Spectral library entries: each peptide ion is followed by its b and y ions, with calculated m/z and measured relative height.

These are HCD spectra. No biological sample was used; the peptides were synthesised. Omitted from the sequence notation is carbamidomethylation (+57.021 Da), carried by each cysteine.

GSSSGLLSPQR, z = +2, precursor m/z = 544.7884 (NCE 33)
145.061;0.090 = b2
175.119;0.110 = y1
232.093;0.040 = b3
303.178;0.020 = y2
319.125;0.010 = b4
376.146;0.020 = b5
400.230;0.390 = y3
487.262;0.970 = y4
489.230;0.030 = b6
600.346;1.000 = y5
602.314;0.020 = b7
713.430;0.280 = y6
770.452;0.560 = y7
857.484;0.280 = y8
944.516;0.110 = y9

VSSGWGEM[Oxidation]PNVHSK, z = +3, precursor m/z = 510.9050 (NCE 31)
147.113;0.090 = y1
187.108;0.280 = b2
234.145;0.210 = y2
341.188;0.100 = y6²⁺
371.204;0.280 = y3
414.705;0.140 = y7²⁺
470.272;0.070 = y4
479.227;0.010 = y8²⁺
507.737;0.180 = y9²⁺
574.262;0.020 = b6
584.315;0.070 = y5
600.777;0.200 = y10²⁺
629.288;0.090 = y11²⁺
672.804;0.130 = y12²⁺
681.368;1.000 = y6
703.305;0.020 = b7
716.320;0.140 = y13²⁺
828.403;0.210 = y7
957.446;0.090 = y8
1014.467;0.420 = y9
1200.547;0.020 = y10

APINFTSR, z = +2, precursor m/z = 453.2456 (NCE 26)
169.097;0.210 = b2
175.119;0.010 = y1
262.151;0.020 = y2
282.181;0.050 = b3
363.199;0.090 = y3
369.201;0.020 = y6²⁺
396.224;0.040 = b4
417.727;1.000 = y7²⁺
510.267;0.180 = y4
543.293;0.020 = b5
624.310;0.690 = y5
737.394;0.460 = y6
834.447;0.080 = y7

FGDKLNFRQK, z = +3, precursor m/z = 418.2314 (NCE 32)
147.113;0.090 = y1
205.097;0.080 = b2
275.171;0.020 = y2
320.124;0.020 = b3
346.696;0.030 = y5²⁺
403.238;0.130 = y6²⁺
431.272;0.140 = y3
467.285;0.440 = y7²⁺
489.761;0.090 = b8²⁺
524.799;0.160 = y8²⁺
553.309;0.750 = y9²⁺
578.341;0.310 = y4
675.346;0.320 = b6
692.384;1.000 = y5
805.468;0.820 = y6
933.563;0.050 = y7
978.516;0.040 = b8

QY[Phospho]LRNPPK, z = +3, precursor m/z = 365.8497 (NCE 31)
147.113;0.390 = y1
171.113;0.260 = y3²⁺
244.166;1.000 = y2
306.185;0.240 = y5²⁺
321.144;0.090 = b4²⁺
341.218;0.790 = y3
362.727;0.210 = y6²⁺
378.165;0.100 = b5²⁺
426.692;0.030 = b6²⁺
455.261;0.030 = y4
475.218;0.260 = b7²⁺
484.242;0.150 = y7²⁺
485.180;0.030 = b3
611.362;0.020 = y5
641.281;0.220 = b4
755.324;0.090 = b5

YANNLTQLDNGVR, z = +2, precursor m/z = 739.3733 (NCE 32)
175.119;0.140 = y1
235.108;0.190 = b2
274.187;0.030 = y2
331.209;0.070 = y3
349.151;0.100 = b3
445.252;0.310 = y4
463.194;0.090 = b4
560.279;0.250 = y5
576.278;0.090 = b5
673.363;0.290 = y6
801.421;0.370 = y7
902.469;1.000 = y8
1015.553;0.250 = y9
1129.596;0.160 = y10
1243.639;0.100 = y11
1314.676;0.030 = y12

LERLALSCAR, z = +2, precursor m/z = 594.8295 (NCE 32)
175.119;0.670 = y1
243.134;0.220 = b2
246.156;0.077 = y2
399.235;0.352 = b3
406.187;0.055 = y3
472.255;0.033 = b8²⁺
473.766;1.000 = y8²⁺
493.219;0.242 = y4
512.319;0.033 = b4
538.287;0.110 = y9²⁺
583.356;0.132 = b5
606.303;0.385 = y5
677.340;0.549 = y6
696.440;0.198 = b6
783.472;0.165 = b7
790.424;0.648 = y7
943.503;0.132 = b8
1014.540;0.187 = b9

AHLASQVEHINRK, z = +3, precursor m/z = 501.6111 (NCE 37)
147.113;0.030 = y1
209.103;1.000 = b2
303.214;0.040 = y2
322.187;0.230 = b3
334.204;0.130 = y5²⁺
393.224;0.060 = b4
398.725;0.030 = y6²⁺
417.257;0.200 = y3
448.259;0.050 = y7²⁺
480.257;0.040 = b5
512.288;0.040 = y8²⁺
530.341;0.280 = y4
555.804;0.170 = y9²⁺
591.323;0.260 = y10²⁺
608.315;0.100 = b6
647.865;0.190 = y11²⁺
667.400;0.430 = y5
707.383;0.040 = b7
796.442;0.360 = y6
836.426;0.020 = b8
895.511;0.210 = y7
1023.569;0.040 = y8
1110.601;0.070 = y9
1181.639;0.030 = y10

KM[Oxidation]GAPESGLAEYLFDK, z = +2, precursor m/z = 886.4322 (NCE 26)
147.113;0.220 = y1
262.140;0.300 = y2
276.138;0.210 = b2
333.159;0.030 = b3
404.196;0.560 = b4
409.208;0.350 = y3
522.292;0.170 = y4
544.258;0.080 = b11²⁺
625.790;0.130 = b12²⁺
630.292;0.090 = b6
682.332;0.060 = b13²⁺
684.838;0.140 = y12²⁺
685.356;0.260 = y5
717.324;0.050 = b7
748.867;0.030 = y14²⁺
755.866;0.040 = b14²⁺
813.379;0.090 = b15²⁺
814.398;0.090 = y6
822.385;0.270 = y15²⁺
885.435;0.150 = y7
887.429;0.130 = b9
958.466;0.060 = b10
998.519;0.030 = y8
1055.541;0.100 = y9
1087.509;0.170 = b11
1142.573;0.210 = y10
1250.572;0.090 = b12
1271.615;0.040 = y11
1363.656;0.170 = b13
1368.668;1.000 = y12
1439.705;0.040 = y13
1496.727;0.270 = y14
1510.725;0.090 = b14
1643.762;0.090 = y15